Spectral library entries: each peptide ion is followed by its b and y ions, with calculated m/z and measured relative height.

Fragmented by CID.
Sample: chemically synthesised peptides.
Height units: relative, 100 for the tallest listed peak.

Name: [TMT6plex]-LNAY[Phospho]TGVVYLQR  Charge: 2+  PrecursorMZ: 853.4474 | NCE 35
m=303.178;h=8 y2+
m=343.254;h=39 b1+
m=416.262;h=27 y3+
m=457.297;h=47 b2+
m=528.334;h=25 b3+
m=579.325;h=91 y4+
m=589.784;h=1 y9++
m=678.393;h=48 y5+
m=682.324;h=1 y11++
m=771.364;h=23 b4+
m=777.462;h=21 y6+
m=834.483;h=33 y7+
m=872.412;h=11 b5+
m=929.433;h=21 b6+
m=935.531;h=25 y8+
m=1028.502;h=68 b7+
m=1127.570;h=100 b8+
m=1178.561;h=20 y9+
m=1249.598;h=56 y10+
m=1290.633;h=49 b9+
m=1363.641;h=64 y11+
m=1403.717;h=22 b10+
m=1531.776;h=35 b11+

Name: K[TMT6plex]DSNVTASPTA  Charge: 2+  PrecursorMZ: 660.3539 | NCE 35
m=191.103;h=2 y2+
m=288.155;h=49 y3+
m=375.187;h=26 y4+
m=437.745;h=4 b6++
m=446.225;h=5 y5+
m=473.292;h=8 b2+
m=516.780;h=24 b8++
m=547.272;h=21 y6+
m=560.324;h=14 b3+
m=565.306;h=12 b9++
m=615.830;h=48 b10++
m=646.341;h=8 y7+
m=674.367;h=2 b4+
m=760.384;h=8 y8+
m=773.435;h=20 b5+
m=847.416;h=2 y9+
m=874.483;h=13 b6+
m=945.520;h=61 b7+
m=962.443;h=1 y10+
m=1032.552;h=100 b8+

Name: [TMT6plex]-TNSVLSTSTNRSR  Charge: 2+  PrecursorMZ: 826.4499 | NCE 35
m=331.218;h=9 b1+
m=418.252;h=6 y3+
m=445.261;h=9 b2+
m=454.731;h=3 y8++
m=532.293;h=23 b3+
m=604.323;h=14 y11++
m=631.361;h=37 b4+
m=695.878;h=20 b11++
m=720.375;h=17 y6+
m=739.394;h=100 b12++
m=744.445;h=37 b5+
m=831.477;h=9 b6+
m=908.454;h=9 y8+
m=932.525;h=9 b7+
m=1019.557;h=9 b8+
m=1021.539;h=9 y9+
m=1120.605;h=9 y10+
m=1207.639;h=6 y11+
m=1234.648;h=11 b10+
m=1390.749;h=9 b11+
m=1477.781;h=20 b12+

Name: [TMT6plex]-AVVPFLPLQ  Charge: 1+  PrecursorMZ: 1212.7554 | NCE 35
m=357.213;h=4 y3+
m=400.276;h=13 b2+
m=470.297;h=2 y4+
m=499.344;h=41 b3+
m=596.397;h=1 b4+
m=714.419;h=13 y6+
m=743.465;h=30 b5+
m=813.487;h=5 y7+
m=856.549;h=100 b6+
m=912.555;h=2 y8+
m=953.602;h=1 b7+
m=1066.686;h=20 b8+

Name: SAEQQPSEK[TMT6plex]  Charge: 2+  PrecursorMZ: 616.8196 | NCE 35
m=288.119;h=3 b3+
m=345.205;h=2 y4++
m=376.276;h=11 y1+
m=409.234;h=2 y5++
m=416.178;h=7 b4+
m=473.264;h=7 y6++
m=505.318;h=3 y2+
m=537.785;h=7 y7++
m=544.236;h=44 b5+
m=573.304;h=2 y8++
m=592.350;h=3 y3+
m=641.289;h=1 b6+
m=689.403;h=100 y4+
m=728.321;h=2 b7+
m=817.462;h=13 y5+
m=857.364;h=4 b8+